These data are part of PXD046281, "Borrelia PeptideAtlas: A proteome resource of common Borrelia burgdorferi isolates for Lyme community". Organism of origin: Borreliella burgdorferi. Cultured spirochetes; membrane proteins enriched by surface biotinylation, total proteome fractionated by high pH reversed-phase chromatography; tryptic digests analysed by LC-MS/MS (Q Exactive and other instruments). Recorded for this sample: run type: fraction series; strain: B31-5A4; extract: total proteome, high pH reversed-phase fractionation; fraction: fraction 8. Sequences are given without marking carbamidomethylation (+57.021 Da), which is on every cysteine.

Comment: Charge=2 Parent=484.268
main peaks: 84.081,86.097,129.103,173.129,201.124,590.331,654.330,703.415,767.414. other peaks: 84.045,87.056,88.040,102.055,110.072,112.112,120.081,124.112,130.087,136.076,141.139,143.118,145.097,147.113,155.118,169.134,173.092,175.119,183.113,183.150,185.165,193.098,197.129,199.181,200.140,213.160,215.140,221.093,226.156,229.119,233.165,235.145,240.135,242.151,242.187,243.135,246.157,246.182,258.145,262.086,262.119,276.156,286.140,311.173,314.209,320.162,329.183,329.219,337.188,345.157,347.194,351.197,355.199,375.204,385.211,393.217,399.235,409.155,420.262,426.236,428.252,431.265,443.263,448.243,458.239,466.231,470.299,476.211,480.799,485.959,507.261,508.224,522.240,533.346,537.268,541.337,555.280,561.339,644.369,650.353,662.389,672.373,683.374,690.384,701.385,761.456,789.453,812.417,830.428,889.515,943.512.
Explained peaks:
y1 +K	147.11
y3 +VM[Oxidation]	393.22
y5 +NF	654.33
y6 +L	767.41
b2 +IS	201.12
b3 +L	314.21
b4 +N	428.25
y1-H2O	129.10
y1-NH3	130.09
y3-CH4SO	329.22
y3-H2O	375.20
y5-CH4SO	590.33
y6-CH4SO	703.42
b2-H2O	183.11
a2	173.13
NFVM[Oxidation] internal	508.22
imm K-NH3	84.08
imm L/I	86.10
imm N	87.06
imm F	120.08
Top candidate: ISLNFVM[Oxidation]K
Certainty: 99%
Elemental formula: C44H74N10O12S
Explained intensity: 60%
Measured neutral mass: 966.521 Da